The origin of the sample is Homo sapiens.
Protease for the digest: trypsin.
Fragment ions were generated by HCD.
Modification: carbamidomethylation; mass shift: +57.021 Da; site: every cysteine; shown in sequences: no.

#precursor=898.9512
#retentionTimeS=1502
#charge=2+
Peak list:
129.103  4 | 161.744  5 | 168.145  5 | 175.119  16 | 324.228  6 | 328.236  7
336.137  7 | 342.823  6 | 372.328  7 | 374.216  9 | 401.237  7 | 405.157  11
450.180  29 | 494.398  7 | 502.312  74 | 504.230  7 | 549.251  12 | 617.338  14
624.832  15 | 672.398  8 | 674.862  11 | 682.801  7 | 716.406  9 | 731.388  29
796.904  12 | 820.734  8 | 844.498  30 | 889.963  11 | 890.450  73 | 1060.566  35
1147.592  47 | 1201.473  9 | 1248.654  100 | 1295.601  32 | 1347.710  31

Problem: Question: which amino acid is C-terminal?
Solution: The residue is arginine (R).

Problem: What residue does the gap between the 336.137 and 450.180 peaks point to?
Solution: The gap amounts to 114.043; the matching residue is asparagine (N) at residue mass 114.043.

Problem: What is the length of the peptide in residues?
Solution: 16 amino acid residues.

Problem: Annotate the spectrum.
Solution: 175.12 is y1 +R; 374.22 is y3 +AQ; 502.31 is y4 +K; 617.34 is y5 +D; 716.41 is y6 +V; 844.50 is y7 +K; 1060.57 is y9 +SE; 1147.59 is y10 +S; 1248.65 is y11 +T; 624.83 is y11++; 1347.71 is y12 +V; 731.39 is y13++ +N; 796.90 is y14++ +M; 336.14 is b3 +FGM; 450.18 is b4 +N; 549.25 is b5 +V; 1295.60 is b12; 890.45 is precursor-NH3++

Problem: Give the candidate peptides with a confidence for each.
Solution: FGMNVTSSEKVDKAQR - confident, 99%

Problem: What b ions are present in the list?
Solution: b3, b4, b5 and b12.

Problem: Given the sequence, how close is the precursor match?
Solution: The expected m/z is 898.9516, making the error -0.5 ppm.

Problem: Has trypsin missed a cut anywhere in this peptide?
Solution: Total missed: 2 (after K10 and K13).

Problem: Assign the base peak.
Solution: m/z 1248.654 is y11: the last 11 residues (TSSEKVDKAQR), charge 1+.